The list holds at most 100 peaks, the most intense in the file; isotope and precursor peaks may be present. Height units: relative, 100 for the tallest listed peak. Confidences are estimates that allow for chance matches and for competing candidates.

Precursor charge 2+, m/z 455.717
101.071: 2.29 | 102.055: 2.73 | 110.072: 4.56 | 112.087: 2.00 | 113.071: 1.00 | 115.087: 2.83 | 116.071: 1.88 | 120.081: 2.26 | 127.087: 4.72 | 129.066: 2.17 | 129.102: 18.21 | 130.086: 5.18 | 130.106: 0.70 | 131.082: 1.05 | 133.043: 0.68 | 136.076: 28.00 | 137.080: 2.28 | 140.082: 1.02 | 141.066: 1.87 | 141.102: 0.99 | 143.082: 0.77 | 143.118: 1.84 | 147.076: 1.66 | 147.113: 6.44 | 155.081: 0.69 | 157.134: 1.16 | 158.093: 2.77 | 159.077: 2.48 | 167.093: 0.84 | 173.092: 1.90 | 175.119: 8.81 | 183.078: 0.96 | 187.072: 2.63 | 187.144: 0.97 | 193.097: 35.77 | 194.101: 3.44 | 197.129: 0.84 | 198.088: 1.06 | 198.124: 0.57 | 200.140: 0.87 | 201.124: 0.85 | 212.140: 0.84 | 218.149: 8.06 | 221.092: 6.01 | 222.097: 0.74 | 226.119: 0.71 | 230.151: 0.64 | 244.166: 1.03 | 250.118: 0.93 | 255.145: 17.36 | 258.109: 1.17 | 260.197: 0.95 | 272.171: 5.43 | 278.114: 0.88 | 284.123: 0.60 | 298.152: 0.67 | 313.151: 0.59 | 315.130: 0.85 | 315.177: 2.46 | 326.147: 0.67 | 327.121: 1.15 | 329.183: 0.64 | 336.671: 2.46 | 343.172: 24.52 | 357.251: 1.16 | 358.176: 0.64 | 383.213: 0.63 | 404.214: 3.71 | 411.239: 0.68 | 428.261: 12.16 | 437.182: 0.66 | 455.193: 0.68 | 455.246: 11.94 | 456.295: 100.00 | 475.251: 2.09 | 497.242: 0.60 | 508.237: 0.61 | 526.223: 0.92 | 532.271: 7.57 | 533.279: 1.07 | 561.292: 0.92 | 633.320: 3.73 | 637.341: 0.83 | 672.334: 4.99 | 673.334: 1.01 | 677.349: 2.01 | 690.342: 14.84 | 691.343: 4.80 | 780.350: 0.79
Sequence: GYGTGAGEAK
Probability correct: 99%
Alternative assignments: nothing close
Chemical formula: C38H59N11O15; Share of listed intensity explained: 43%; Observed mass: 909.419 Da
Fragment matches: {"193.097": "a(2)", "136.076": "immonium Y", "129.102": "y(1)-H2O", "690.342": "y(8)", "218.149": "y(2)", "532.271": "y(6)", "147.113": "y(1)", "221.092": "b(2)", "130.086": "y(1)-NH3", "672.334": "y(8)-H2O", "691.343": "y(8) 13C", "633.320": "y(7)", "404.214": "y(4)", "194.101": "a(2) 13C", "102.055": "immonium E", "187.072": "internal GE", "159.077": "internal GT", "336.671": "y(8)-H2O++", "101.071": "internal GA-CO", "137.080": "immonium Y 13C", "129.066": "internal GA", "475.251": "y(5)", "141.066": "internal GT-H2O", "258.109": "internal AGE", "533.279": "y(6) 13C", "131.082": "internal GT-CO", "673.334": "y(8)-H2O 13C", "250.118": "a(3)", "278.114": "b(3)", "200.140": "y(2)-H2O", "315.130": "internal GAGE", "201.124": "y(2)-NH3", "222.097": "b(2) 13C", "130.106": "y(1)-H2O 13C", "329.183": "y(3)-H2O"}

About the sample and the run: Proteins were subjected to digestion with trypsin. Fragmentation was carried out by HCD, with Q Exactive as the instrument.